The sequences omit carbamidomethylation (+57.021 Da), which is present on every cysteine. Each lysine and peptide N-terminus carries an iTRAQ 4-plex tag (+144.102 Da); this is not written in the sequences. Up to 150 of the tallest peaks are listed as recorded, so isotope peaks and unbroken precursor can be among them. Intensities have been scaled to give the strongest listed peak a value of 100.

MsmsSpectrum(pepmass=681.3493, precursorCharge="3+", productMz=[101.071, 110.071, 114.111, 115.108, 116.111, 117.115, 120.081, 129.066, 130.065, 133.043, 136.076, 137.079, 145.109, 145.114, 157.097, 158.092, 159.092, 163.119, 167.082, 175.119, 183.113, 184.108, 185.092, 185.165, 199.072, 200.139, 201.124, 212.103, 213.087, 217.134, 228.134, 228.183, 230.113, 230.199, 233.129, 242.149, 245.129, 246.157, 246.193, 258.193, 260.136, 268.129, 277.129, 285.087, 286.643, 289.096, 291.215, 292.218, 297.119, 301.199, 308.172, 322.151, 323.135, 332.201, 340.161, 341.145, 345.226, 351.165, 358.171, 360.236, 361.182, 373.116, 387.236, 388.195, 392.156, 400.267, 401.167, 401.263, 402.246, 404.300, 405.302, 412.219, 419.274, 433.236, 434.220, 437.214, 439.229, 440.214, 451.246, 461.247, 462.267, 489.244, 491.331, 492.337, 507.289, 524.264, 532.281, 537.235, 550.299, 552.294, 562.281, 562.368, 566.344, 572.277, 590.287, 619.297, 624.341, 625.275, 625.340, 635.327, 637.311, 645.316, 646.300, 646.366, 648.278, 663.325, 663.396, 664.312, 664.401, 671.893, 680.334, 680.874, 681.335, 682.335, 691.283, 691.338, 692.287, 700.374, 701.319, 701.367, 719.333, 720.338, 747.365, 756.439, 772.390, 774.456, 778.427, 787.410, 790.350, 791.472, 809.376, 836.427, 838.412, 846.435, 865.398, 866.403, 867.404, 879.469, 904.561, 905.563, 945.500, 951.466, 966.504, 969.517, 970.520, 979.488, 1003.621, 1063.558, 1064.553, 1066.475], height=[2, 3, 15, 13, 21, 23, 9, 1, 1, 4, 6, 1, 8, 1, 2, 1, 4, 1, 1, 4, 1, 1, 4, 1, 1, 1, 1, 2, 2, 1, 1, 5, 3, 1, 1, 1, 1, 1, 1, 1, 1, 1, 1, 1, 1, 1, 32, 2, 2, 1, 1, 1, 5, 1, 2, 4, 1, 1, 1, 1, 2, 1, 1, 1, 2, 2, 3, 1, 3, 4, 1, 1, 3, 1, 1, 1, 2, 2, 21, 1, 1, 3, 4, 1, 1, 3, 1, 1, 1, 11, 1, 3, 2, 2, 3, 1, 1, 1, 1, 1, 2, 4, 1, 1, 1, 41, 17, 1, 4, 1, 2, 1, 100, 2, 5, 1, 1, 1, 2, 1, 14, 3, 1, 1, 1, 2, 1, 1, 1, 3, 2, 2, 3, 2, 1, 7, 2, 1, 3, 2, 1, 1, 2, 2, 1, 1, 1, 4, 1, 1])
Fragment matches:
  291.215 y1 +K
  419.274 y2 +Q
  566.344 y3 +F
  663.396 y4 +P
  332.201 y4^2
  778.427 y5 +D
  879.469 y6 +T
  966.504 y7 +S
  1063.558 y8 +P
  532.281 y8^2
  246.157 b1 +T
  361.182 b2 +D
  489.244 b3 +Q
  590.287 b4 +T
  719.333 b5 +E
  866.403 b6 +F
  979.488 b7 +I
  401.263 y2-H2O
  402.246 y2-NH3
  646.366 y4-NH3
  572.277 b4-H2O
  701.319 b5-H2O
  461.247 a3
  691.338 a5
  838.412 a6
  401.167 int. PSTD
  101.071 immonium Q
  120.081 immonium F
  145.109 cleaved tag
  114.111 tag reporter
  115.108 tag reporter
  116.111 tag reporter
  117.115 tag reporter
  292.218 y1+i
  664.401 y4+i
  720.338 b5+i
  867.404 b6+i
  1064.553 y8+i
Possible identities:
#1 TDQTEFIPSTDPFQK (0.99)
Theoretical neutral mass: 2041.0248 Da; Matched intensity: 38%; Backbone bonds with an ion: 14 of 14; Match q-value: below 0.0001; Measured neutral mass: 2041.026 Da; Order not shown by the fragments: none

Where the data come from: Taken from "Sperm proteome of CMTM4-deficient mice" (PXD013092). Taxon: Mus musculus. Conditions of this sample: material: sperm; itraq mix: Cmtm4 knockout and wild type. The proteins had been digested by trypsin. Note that the instrument was Q Exactive.